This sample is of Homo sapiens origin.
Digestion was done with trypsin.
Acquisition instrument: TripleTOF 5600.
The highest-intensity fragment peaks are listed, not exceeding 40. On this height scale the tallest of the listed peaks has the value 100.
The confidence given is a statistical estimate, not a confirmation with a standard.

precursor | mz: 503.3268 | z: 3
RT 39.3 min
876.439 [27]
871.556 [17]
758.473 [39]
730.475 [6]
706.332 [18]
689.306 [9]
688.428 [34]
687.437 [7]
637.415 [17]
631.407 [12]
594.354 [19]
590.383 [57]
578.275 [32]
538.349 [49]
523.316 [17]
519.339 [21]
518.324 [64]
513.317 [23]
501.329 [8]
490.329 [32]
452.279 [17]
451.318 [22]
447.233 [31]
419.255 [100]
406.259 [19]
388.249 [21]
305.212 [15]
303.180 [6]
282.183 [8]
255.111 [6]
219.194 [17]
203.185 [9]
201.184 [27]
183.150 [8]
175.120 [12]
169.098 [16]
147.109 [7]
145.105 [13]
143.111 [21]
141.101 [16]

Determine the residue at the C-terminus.
Lysine, symbol K.

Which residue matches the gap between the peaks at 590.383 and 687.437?
With a residue mass of 97.053, proline (P) matches the gap of 97.054.

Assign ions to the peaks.
451.318: y1 +K(itraq8), 538.349: y2 +S, 637.415: y3 +V, 406.259: b1 +(itraq8)-T, 519.339: b2 +I, 590.383: b3 +A, 687.437: b4 +P, 758.473: b5 +A, 871.556: b6 +L, 501.329: b2-H2O, 730.475: a5, 282.183: internal IAP, 305.212: intact tag

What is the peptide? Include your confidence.
- (itraq8)-TIAPALVSK(itraq8): 99%